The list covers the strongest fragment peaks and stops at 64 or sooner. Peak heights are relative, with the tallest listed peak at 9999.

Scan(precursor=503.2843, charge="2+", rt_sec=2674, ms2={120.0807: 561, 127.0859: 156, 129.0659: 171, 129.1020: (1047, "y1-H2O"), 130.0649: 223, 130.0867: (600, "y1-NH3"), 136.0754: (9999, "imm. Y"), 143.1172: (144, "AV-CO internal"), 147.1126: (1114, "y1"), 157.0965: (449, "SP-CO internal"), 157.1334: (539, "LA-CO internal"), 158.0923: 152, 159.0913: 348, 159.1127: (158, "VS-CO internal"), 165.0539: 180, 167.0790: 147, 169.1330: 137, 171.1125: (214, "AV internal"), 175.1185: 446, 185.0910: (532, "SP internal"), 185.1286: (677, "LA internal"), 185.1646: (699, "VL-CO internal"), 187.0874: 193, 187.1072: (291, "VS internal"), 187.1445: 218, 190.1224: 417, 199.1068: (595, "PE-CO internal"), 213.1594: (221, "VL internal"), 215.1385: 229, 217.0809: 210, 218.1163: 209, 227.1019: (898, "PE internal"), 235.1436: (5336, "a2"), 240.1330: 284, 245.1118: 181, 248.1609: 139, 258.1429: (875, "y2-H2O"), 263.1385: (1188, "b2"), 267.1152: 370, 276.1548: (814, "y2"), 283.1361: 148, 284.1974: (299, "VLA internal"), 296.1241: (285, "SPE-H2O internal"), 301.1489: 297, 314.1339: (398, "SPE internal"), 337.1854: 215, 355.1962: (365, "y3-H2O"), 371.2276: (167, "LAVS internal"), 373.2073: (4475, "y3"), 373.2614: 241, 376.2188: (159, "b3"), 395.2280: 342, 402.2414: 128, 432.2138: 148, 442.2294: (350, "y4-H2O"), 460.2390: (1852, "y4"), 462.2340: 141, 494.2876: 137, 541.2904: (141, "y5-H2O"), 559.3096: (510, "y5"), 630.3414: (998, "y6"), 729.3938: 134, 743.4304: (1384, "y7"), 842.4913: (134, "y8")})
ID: YVLAVSPEK, probability 99%
Modified residues: none; Molecular formula: C47H76N10O14; Share of listed intensity explained: 85%; Cleavages seen: 8 of 8; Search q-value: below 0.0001; Measured neutral mass: 1004.554 Da

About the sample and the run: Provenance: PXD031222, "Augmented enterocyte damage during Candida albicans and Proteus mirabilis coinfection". Species listed for the study: Candida albicans and Proteus mirabilis HI4320. Conditions of this sample: strain: HI4320; medium: KBM cell culture medium; treatment: none (unconditioned medium); time: 5 h. Proteins were proteolysed with trypsin. Analysis was carried out on Q Exactive HF.